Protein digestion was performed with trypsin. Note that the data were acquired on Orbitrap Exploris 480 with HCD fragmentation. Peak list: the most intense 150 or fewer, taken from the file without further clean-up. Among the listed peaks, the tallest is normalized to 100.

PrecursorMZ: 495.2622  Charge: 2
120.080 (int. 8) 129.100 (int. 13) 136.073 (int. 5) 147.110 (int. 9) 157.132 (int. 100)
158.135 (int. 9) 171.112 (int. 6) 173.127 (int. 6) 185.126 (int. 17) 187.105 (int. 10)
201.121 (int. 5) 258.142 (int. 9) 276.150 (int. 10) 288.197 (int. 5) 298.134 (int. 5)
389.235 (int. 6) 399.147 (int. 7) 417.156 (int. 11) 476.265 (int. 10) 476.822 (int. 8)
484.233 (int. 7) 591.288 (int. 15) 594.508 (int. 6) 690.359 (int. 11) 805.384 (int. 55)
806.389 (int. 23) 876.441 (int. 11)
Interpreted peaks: {"129.100": "y1-18", "147.110": "y1", "157.132": "a2", "158.135": "a2 13C", "173.127": "int. SL-28", "185.126": "b2", "201.121": "int. SL", "258.142": "y2-18", "276.150": "y2", "389.235": "y3", "417.156": "int. DVDS", "476.265": "y4", "591.288": "y5", "690.359": "y6", "805.384": "y7", "806.389": "y7 13C"}
Proposed peptides:
  AIDVDSLEK (0.70)
  ALDVDSLEK (0.30)
Leucine and isoleucine cannot be told apart here.
Measured neutral mass: 988.510 Da